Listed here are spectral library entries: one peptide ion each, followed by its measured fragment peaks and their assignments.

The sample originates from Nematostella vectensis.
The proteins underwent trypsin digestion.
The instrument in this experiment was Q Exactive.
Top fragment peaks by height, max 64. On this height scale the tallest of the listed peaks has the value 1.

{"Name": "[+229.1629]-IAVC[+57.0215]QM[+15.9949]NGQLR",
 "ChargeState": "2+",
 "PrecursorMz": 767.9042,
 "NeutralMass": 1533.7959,
 "moz": [101.071,112.087,140.047,158.092,175.118,176.159,188.159,230.169,271.175,288.202,315.258,343.253,386.295,399.234,414.290,473.282,480.779,485.364,513.358,528.278,530.313,554.312,570.298,587.324,645.392,657.858,670.360,673.388,677.391,690.406,693.375,700.385,726.898,727.390,773.451,798.420,801.446,884.483,944.515,958.448,998.527,1055.548,1057.517,1128.554,1183.606,1192.549,1241.638,1295.649,1312.675,1313.670,1376.681,1377.679,1427.795,1470.799,1519.772],
 "h": [0.012,0.011,0.021,0.017,0.104,0.038,0.026,0.251,0.023,0.011,0.108,0.125,0.015,0.013,0.103,0.015,0.016,0.015,0.085,0.014,0.012,0.019,0.011,0.023,0.010,0.015,0.015,0.036,0.012,0.012,0.070,0.129,0.012,0.033,0.025,0.014,0.043,0.020,0.013,0.062,0.012,0.011,0.060,0.158,0.025,0.016,0.042,0.017,0.095,0.229,0.011,0.030,0.013,1.000,0.038],
 "assignment": ["imm. Q","imm. R-NH3","","y1-NH3","y1","","","tag ion","y2-NH3","y2","a1","b1","a2","y3-NH3","b2","y4","","a3","b3","","","","y5-NH3","y5","a4","","y6-CH4SO","b4","","","","","","","a5","y7-CH4SO","b5","b6-CH4SO","","y8-CH4SO","b7-CH4SO","b8-CH4SO","y9-CH4SO","y10-CH4SO","b9-CH4SO","y10","","","","","","","","",""]}
Confidence: secure

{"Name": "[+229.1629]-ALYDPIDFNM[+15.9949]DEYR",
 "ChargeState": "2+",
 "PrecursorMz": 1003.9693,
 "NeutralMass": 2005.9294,
 "moz": [110.071,120.080,136.075,138.054,140.046,156.076,158.092,168.064,175.118,176.159,183.148,188.159,206.091,230.169,235.118,253.128,266.078,273.211,289.093,301.206,307.104,321.154,326.169,338.180,369.208,376.274,386.295,392.191,414.289,449.211,467.223,549.356,555.372,577.351,582.250,602.367,691.374,692.378,700.421,762.305,853.385,874.518,902.513,926.396,936.448,962.964,963.443,971.502,990.391,996.449,1017.542,1041.415,1234.518,1250.641,1251.558,1278.641,1315.558,1366.576,1476.706,1529.635,1605.741,1642.716,1785.789,1942.929],
 "h": [0.096,0.060,0.177,0.031,0.239,0.087,0.088,0.052,0.199,0.115,0.047,0.060,0.031,0.488,0.046,0.081,0.044,0.163,0.034,0.479,0.073,0.053,0.065,0.243,0.045,0.063,0.135,0.090,0.298,0.034,0.258,0.046,0.063,0.163,0.048,0.032,0.039,1.000,0.030,0.031,0.032,0.052,0.042,0.282,0.031,0.046,0.030,0.036,0.048,0.043,0.209,0.036,0.044,0.030,0.853,0.042,0.108,0.081,0.036,0.069,0.036,0.070,0.189,0.786],
 "assignment": ["","imm. F","imm. Y","","","","y1-NH3","","y1","","","","","tag ion","","","","a1","","b1","","y2-NH3","internal-DPI","y2","","","a2","","b2","y3-H2O","y3","a3","","b3","y4","","","b4","","","","a6","b6","y7-CH4SO","","","","","y7","","b7","y8-CH4SO","","","y10-CH4SO","b9","y10","y11-CH4SO","b11-CH4SO","","","","",""]}
Confidence: secure

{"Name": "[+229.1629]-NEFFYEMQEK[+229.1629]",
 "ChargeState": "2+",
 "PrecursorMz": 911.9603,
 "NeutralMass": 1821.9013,
 "moz": [101.071,101.100,102.055,110.071,115.086,116.070,120.081,133.042,136.075,138.054,140.047,150.054,158.135,159.090,164.046,168.065,173.148,175.118,176.159,188.159,213.086,230.169,248.179,266.077,284.088,289.094,307.103,316.216,325.114,344.212,355.191,369.207,376.274,445.258,473.254,505.317,561.351,592.325,620.321,633.372,739.395,764.414,767.389,773.426,893.458,902.459,902.998,903.435,930.449,937.489,990.913,1050.565,1056.516,1059.496,1190.526,1203.589,1207.549,1318.578,1350.641,1447.613,1479.672,1647.749,1664.769,1665.763],
 "h": [0.043,0.031,0.035,0.325,0.035,0.031,0.112,0.036,0.187,0.089,0.326,0.038,0.070,0.032,0.045,0.050,0.031,0.121,0.166,0.120,0.031,1.000,0.060,0.044,0.033,0.041,0.080,0.049,0.080,0.149,0.056,0.090,0.419,0.123,0.263,0.131,0.031,0.048,0.195,0.080,0.050,0.138,0.177,0.067,0.111,0.032,0.034,0.086,0.131,0.048,0.033,0.035,0.128,0.160,0.070,0.137,0.040,0.043,0.080,0.050,0.039,0.040,0.109,0.271],
 "assignment": ["imm. Q","","imm. E","","","","imm. F","","imm. Y","","","","","","","","","","","","","tag ion","","","","","","a1","","b1","","","y1","a2","b2","y2","","a3","b3","y3","a4","y4","b4","","y5","a5","","prec-NH3++","b5","","","","y6","b6","b7","y7","","b8","y8","","","","",""]}
Confidence: secure

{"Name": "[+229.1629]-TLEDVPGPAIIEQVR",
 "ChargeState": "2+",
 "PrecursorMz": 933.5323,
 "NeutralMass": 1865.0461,
 "moz": [110.071,120.081,136.075,140.047,156.120,158.091,168.065,175.118,176.159,188.159,230.169,266.078,274.187,284.088,287.191,303.222,307.105,323.169,325.115,331.216,345.196,376.274,402.243,408.261,416.306,436.255,444.301,531.286,546.271,549.337,573.342,616.386,631.358,659.355,670.359,687.369,688.368,730.391,759.442,787.436,843.476,856.450,875.464,911.518,924.519,925.545,941.508,982.565,1022.535,1062.587,1079.616,1109.597,1136.613,1161.667,1178.684,1222.677,1293.714,1335.759,1422.753,1535.834,1636.876,1690.890,1707.902,1708.912],
 "h": [0.087,0.068,0.076,0.173,0.080,0.043,0.044,0.267,0.111,0.077,0.481,0.051,0.040,0.032,0.061,0.065,0.050,0.118,0.053,0.237,0.041,0.113,0.108,0.037,0.058,0.082,0.100,0.033,0.043,0.035,0.098,0.070,0.034,0.046,0.049,0.033,1.000,0.033,0.059,0.484,0.041,0.033,0.043,0.040,0.126,0.044,0.064,0.058,0.033,0.073,0.823,0.059,0.034,0.037,0.512,0.048,0.150,0.038,0.102,0.111,0.077,0.066,0.085,0.358],
 "assignment": ["","","","","","y1-NH3","","y1","","","tag ion","","y2","","","a1","","internal-PGPA","","b1","","","y3","","a2","internal-PGPAI","b2","y4","","internal-PGPAII","b3","","","","b4-H2O","","b4","","a5","b5","","","","","prec-H2O++","y8","b7","y9","","y10-NH3","y10","b9","","y11-NH3","y11","b10","y12","b11","y13","y14","","","",""]}
Confidence: secure

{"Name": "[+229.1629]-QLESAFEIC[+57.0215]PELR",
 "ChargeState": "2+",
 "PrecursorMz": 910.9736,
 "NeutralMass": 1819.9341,
 "moz": [102.055,110.071,112.087,116.070,120.080,133.043,140.047,158.092,175.118,176.159,185.070,188.159,199.107,227.102,228.170,230.169,247.195,271.175,274.121,277.116,288.202,330.232,340.185,358.227,376.274,387.132,443.315,453.249,471.311,479.261,497.270,514.296,572.359,600.353,657.300,674.326,687.384,730.425,740.413,758.421,787.410,877.492,901.968,905.489,916.447,1006.538,1034.531,1063.519,1134.556,1147.614,1216.635,1221.586,1279.646,1307.643,1332.619,1350.631,1463.713,1533.740,1573.748,1591.772,1645.785,1662.808,1663.805,1803.908],
 "h": [0.070,0.073,0.076,0.057,0.211,0.126,0.135,0.107,0.746,0.274,0.086,0.144,0.064,0.165,0.051,0.934,0.101,0.135,0.048,0.071,0.798,0.375,0.083,0.939,0.063,0.146,0.105,0.053,0.372,0.062,0.288,0.224,0.082,0.420,0.098,0.128,0.260,0.070,0.054,0.355,0.337,0.056,0.100,0.262,0.098,0.078,0.712,0.183,0.170,0.286,0.056,0.519,0.071,0.170,0.061,0.359,0.583,0.097,0.048,0.145,0.206,0.401,1.000,0.250],
 "assignment": ["imm. E","","imm. R-NH3","","imm. F","imm. C(cam)","","y1-NH3","y1","","","","internal-PE-CO","internal-PE","","tag ion","","y2-NH3","internal-IC[+57.0215]","internal-FE","y2","a1","internal-PEL","b1","","internal-C[+57.0215]PE","a2","","b2","","y4-NH3","y4","a3","b3","y5-NH3","y5","b4","a5","b5-H2O","b5","y6","a6","prec-H2O++","b6","y7","a7","b7","y8","y9","b8","","y10","a9","b9","y11-H2O","y11","y12","b11","","","","","",""]}
Confidence: secure

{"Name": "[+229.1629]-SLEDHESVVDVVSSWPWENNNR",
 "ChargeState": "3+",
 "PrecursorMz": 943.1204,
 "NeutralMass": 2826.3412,
 "moz": [102.055,110.071,125.071,159.091,175.118,187.107,215.102,230.169,256.143,272.134,284.138,289.161,298.138,314.170,317.201,386.177,401.202,403.203,413.181,430.285,500.219,504.740,517.246,559.327,646.287,670.327,674.353,783.417,793.403,811.412,832.366,895.365,912.390,912.459,922.443,929.418,940.454,981.479,991.465,997.476,999.492,1009.475,1027.485,1080.548,1098.559,1108.543,1115.497,1126.554,1173.675,1197.625,1202.529,1207.609,1225.621,1289.561,1322.638,1340.648,1388.628,1411.720,1439.715,1487.696,1538.783,1602.726,1607.803,1701.793],
 "h": [0.018,0.214,0.020,0.108,0.065,0.046,0.026,0.035,0.038,0.023,0.048,0.026,0.016,0.034,0.018,0.018,0.018,0.021,0.026,0.017,0.024,0.016,0.122,0.065,0.070,0.027,0.247,0.147,0.022,0.345,0.061,0.016,0.053,0.095,0.030,0.484,0.525,0.022,0.031,0.018,0.050,0.570,0.725,0.087,0.179,0.428,0.078,0.238,0.025,0.029,0.080,0.017,0.147,0.157,0.085,1.000,0.085,0.053,0.150,0.034,0.033,0.036,0.022,0.018],
 "assignment": ["imm. E","imm. H","","imm. W","y1","internal-SV","internal-VD","tag ion","internal-WP-CO","y2-NH3","internal-WP","y2","","internal-VVD","b1","y3-NH3","internal-SVVD","y3","internal-PWE","b2","y4-NH3","","y4","b3","y5","","b4","a5","b5-H2O","b5","y6","","y7-NH3","a6","b6-H2O","y7","b6","","","","a7","b7-H2O","b7","","a8","b8-H2O","y8","b8","","a9","y9","b9-H2O","b9","y10","b10-H2O","b10","y11","a11","b11","y12","b12","y13","b13-H2O","y14"]}
Confidence: secure